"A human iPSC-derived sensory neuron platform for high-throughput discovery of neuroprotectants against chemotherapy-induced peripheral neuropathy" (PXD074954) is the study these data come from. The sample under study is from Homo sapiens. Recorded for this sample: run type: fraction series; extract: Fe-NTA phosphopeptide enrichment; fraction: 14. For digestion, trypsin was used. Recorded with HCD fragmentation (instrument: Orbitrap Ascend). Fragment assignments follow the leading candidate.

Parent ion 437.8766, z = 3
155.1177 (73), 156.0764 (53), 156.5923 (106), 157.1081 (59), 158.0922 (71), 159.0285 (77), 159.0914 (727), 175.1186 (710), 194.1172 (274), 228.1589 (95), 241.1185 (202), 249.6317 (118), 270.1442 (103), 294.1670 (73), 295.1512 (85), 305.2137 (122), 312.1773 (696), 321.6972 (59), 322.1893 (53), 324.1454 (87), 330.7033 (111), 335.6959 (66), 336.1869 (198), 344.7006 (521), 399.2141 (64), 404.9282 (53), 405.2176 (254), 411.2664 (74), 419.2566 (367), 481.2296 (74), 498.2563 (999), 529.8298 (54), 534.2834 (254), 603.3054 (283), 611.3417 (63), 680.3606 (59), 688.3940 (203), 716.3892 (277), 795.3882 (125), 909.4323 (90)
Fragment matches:
mz,ion
156.59,y2 2+
157.11,y1-H2O
158.09,y1-NH3
159.09,imm. W
175.12,y1
241.12,y3-NH3 2+
249.63,y3 2+
294.17,y2-H2O
295.15,y2-NH3
305.21,cleaved tag
312.18,y2
324.15,int. WH
405.22,parent-H3PO4 3+
419.26,b1
481.23,y3-NH3
498.26,y3
534.28,b2
603.31,b3-H3PO4
611.34,y4
680.36,y5-H3PO4
716.39,b4-H3PO4
795.39,y6-H3PO4
Candidates, best first:
1) [TMTpro]-NDS[Phospho]LWHR [very strong]
Modified residues: a TMTpro tag on the N-terminus and phosphorylation on S3
Share of listed intensity explained: 72%
Cleavages seen: 6 of 6
Source protein: Mitochondrial fission factor (MFF, Q9GZY8)
Protein's organism: Homo sapiens
Neutral mass: 1310.608 Da
Order not shown by the fragments: none